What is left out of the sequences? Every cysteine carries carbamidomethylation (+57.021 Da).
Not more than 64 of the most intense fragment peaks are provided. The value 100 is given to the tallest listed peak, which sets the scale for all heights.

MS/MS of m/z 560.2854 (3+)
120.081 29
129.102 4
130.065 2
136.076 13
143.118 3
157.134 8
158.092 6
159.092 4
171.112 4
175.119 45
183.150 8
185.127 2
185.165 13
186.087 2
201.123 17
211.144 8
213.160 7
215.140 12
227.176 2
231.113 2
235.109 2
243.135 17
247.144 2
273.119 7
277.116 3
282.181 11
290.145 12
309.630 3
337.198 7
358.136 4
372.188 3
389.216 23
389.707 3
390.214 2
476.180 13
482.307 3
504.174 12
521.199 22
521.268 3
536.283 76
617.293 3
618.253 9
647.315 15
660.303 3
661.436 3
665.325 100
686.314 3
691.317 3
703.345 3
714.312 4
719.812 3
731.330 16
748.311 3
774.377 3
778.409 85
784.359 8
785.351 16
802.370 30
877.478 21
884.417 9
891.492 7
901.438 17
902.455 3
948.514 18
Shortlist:
  YGDNAPLAVIEFVDR	high, 99%
Modified residues: none
Precursor mass error: -1.1 ppm
Matched intensity: 88%
Backbone bonds with an ion: 10 of 14
Measured neutral mass: 1677.834 Da
Labelled peaks: 120.081: imm F, 136.076: imm Y, 143.118: internal-AV-CO, 157.134: internal-LA-CO, 158.092: y1-NH3, 171.112: internal-AV, 175.119: y1, 183.150: internal-PL-CO, 185.127: internal-LA, 185.165: internal-VI-CO, 186.087: internal-NA, 211.144: internal-PL, 213.160: internal-VI, 215.140: internal-IE-CO, 243.135: internal-IE, 247.144: internal-FV, 273.119: y2-NH3, 277.116: internal-EF, 282.181: internal-APL, 290.145: y2, 358.136: internal-GDNA, 372.188: y3-NH3, 389.216: y3, 389.707: y6++, 504.174: b5-NH3, 521.199: b5, 536.283: y4, 618.253: b6, 647.315: y5-H2O, 665.325: y5, 703.345: a7, 714.312: b7-NH3, 731.330: b7, 774.377: a8, 778.409: y6, 784.359: b8-H2O, 785.351: b8-NH3, 802.370: b8, 877.478: y7, 884.417: b9-NH3, 901.438: b9, 948.514: y8

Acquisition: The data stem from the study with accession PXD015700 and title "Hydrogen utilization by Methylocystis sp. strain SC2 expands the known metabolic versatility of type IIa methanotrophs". Species of origin: Methylocystis hydrogenophila. Digestion of the proteins employed trypsin. Measurements were performed with Q Exactive as the instrument.